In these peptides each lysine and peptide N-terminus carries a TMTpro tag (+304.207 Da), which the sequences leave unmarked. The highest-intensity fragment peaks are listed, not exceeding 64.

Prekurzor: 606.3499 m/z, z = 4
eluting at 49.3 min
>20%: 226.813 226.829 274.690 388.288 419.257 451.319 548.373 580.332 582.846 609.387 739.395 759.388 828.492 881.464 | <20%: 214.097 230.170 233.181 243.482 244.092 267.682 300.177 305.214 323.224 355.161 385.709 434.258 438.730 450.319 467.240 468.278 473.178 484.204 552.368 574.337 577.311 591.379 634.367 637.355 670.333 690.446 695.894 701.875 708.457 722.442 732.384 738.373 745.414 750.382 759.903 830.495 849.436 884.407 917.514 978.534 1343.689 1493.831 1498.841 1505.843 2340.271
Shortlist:
- NPTDKPEQENIPK - 0.99
Elemental formula: C88[13C]21H179N21[15N]6O33
Matched intensity: 40%
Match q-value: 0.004
Source protein: Uncharacterized protein (Bd2293, Q6MKT9)
Protein positions: 127-139
Precursor neutral mass: 2421.370 Da
Order not shown by the fragments: P2-D4, P6-E7, Q8-N10
Fragment annotation:
m/z 582.846: b5 2+
m/z 548.373: y2
m/z 451.319: y1
m/z 419.257: b1
m/z 274.690: y2 2+
m/z 881.464: b10 2+
m/z 305.214: tag ion
m/z 732.384: b4
m/z 355.161: internal PEQ
m/z 695.894: b7 2+
m/z 574.337: b5-NH3 2+
m/z 484.204: internal PEQE

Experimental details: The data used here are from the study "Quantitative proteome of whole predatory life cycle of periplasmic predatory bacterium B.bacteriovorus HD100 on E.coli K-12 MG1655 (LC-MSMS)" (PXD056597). The sample originates from Bdellovibrio bacteriovorus HD100. Recorded for this sample: strain: HD100 and K-12 MG1655; material: cell pellet; genotype: wild type; medium: Ca/HEPES buffer. Proteins were cut into peptides with trypsin. These spectra were measured on Orbitrap Fusion Lumos.